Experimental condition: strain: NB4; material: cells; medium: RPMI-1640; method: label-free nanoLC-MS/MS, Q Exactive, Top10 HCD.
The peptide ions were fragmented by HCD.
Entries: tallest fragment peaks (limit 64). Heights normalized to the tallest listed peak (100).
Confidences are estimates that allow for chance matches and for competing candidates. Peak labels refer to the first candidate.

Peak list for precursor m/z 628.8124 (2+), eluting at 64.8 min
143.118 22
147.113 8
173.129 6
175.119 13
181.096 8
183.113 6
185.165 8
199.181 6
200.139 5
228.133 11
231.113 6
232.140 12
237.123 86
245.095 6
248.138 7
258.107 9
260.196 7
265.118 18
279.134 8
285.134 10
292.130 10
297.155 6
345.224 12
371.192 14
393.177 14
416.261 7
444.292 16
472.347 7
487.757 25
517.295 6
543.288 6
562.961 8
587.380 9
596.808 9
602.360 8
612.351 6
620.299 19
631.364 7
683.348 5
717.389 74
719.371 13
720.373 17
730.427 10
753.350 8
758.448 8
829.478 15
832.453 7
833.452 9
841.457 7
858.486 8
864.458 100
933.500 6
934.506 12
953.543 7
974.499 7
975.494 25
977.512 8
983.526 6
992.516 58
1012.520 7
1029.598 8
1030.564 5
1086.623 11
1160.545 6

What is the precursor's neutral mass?
1255.610 Da. Working: subtract the proton mass 1.00728 from the m/z, then multiply by 2.

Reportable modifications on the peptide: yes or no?
Negative.

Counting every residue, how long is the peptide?
Residues: 11.

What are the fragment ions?
175.119 is y(1) +R, 232.140 is y(2) +G, 345.224 is y(3) +L, 444.292 is y(4) +V, 717.389 is y(7) +SGE, 864.458 is y(8) +F, 992.516 is y(9) +Q, 265.118 is b(2) +TY, 393.177 is b(3) +Q, 612.351 is y(6)-H2O, 974.499 is y(9)-H2O, 975.494 is y(9)-NH3, 487.757 is y(9)-H2O++, 237.123 is a(2), 620.299 is precursor-NH3++, 292.130 is int(YQ)

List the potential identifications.
- TYQFSGEVLGR (90%)

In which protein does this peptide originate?
Transcription factor PU.1 (SPI1, P17947), residues 249 to 259.

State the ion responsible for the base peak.
At m/z 864.458 the ion is y(8), which denotes the last 8 residues (FSGEVLGR), charge 1+.

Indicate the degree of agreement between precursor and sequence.
The m/z should be 628.8171 in theory, so the error is -7.5 ppm.

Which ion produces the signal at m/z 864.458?
The signal at m/z 864.458 corresponds to y(8), namely the last 8 residues (FSGEVLGR), charge 1+.